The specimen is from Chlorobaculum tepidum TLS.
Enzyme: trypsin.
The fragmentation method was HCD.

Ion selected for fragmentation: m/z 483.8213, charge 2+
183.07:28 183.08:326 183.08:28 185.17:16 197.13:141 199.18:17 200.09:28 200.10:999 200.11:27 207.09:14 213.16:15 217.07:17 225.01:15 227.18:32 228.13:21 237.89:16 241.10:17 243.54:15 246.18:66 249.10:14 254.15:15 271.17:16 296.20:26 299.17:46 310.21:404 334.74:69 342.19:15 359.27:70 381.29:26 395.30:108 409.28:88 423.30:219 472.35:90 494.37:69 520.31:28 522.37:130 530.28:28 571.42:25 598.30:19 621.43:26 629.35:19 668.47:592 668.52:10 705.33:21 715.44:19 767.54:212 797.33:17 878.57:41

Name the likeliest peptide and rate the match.
AQVPVLIVK
Confidence in the match: 99%
Close rivals: n/a

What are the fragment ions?
200.10 b2; 668.47 y6; 310.21 internal-PVL; 183.08 b2-17; 423.30 internal-PVLI; 767.54 y7; 197.13 internal-VP; 522.37 internal-PVLIV; 472.35 y4; 409.28 internal-VPVL; 359.27 y3; 334.74 y6(2+); 246.18 y2; 299.17 b3; 878.57 y8-17; 227.18 internal-LI; 296.20 internal-VPV; 571.42 y5; 228.13 internal-QV; 199.18 internal-LI-28; 185.17 internal-VL-28; 271.17 a3; 213.16 internal-VL

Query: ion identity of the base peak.
The ion b2 gives the peak at m/z 200.10; it corresponds to the first 2 residues (AQ), charge 1+.

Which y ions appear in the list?
y2, y3, y4, y5, y6 and y7.

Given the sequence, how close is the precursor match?
Against the calculated m/z of 483.8210, the error is +0.7 ppm.